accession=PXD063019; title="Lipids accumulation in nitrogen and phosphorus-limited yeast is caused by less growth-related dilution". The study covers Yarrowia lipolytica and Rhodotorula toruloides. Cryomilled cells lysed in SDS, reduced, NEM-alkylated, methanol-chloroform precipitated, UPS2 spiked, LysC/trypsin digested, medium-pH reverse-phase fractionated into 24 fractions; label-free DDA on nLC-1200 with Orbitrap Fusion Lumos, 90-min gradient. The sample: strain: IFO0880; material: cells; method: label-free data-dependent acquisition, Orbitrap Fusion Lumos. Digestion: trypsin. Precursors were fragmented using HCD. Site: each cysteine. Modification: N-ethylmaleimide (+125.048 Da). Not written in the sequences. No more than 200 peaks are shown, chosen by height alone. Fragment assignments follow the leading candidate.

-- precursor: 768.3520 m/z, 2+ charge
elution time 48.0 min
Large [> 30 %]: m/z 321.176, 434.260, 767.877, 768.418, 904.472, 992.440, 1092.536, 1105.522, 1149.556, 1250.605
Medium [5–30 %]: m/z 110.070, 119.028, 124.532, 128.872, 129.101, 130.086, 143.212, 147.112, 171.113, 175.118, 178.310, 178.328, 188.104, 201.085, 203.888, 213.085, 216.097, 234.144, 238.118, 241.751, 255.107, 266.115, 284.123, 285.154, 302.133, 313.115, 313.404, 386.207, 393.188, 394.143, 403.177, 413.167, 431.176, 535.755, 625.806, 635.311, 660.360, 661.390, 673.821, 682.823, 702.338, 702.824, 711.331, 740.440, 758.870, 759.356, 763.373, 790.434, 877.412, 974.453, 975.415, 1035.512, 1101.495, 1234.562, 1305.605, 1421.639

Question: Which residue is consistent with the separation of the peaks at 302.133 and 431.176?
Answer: Observed difference: 129.043. Matching residue: glutamate (E). Residue mass: 129.043.

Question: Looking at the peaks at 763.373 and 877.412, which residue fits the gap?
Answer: That is a gap of 114.039, so it matches asparagine (N) (residue mass 114.043).

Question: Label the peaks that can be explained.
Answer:
ion	m/z
y(1)	175.12
y(2)	393.19
y(4)	635.31
y(5)	763.37
y(6)	877.41
y(7)	992.44
y(8)	1105.52
y(9)	1234.56
y(10)	1305.61
b(3)	302.13
b(4)	431.18
y(7)-NH3	975.42
b(2)-H2O	213.09
b(3)-H2O	284.12
b(4)-H2O	413.17

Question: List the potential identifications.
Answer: ETAEIDNQEIW[Dioxidation]R
Match confidence: 0.90

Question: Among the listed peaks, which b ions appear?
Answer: b3 and b4.

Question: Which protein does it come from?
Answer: Ketol-acid reductoisomerase, mitochondrial (RHTO0S_01e15742g, A0A061AGA9, Rhodotorula toruloides), residues 367 to 378 (shared; other genes: 2).

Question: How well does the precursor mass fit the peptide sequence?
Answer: With a calculated m/z of 768.3523, the error comes to -0.3 ppm.

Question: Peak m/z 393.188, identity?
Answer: m/z: 393.188 | Ion: y(2) | Description: the last 2 residues (WR), charge 1+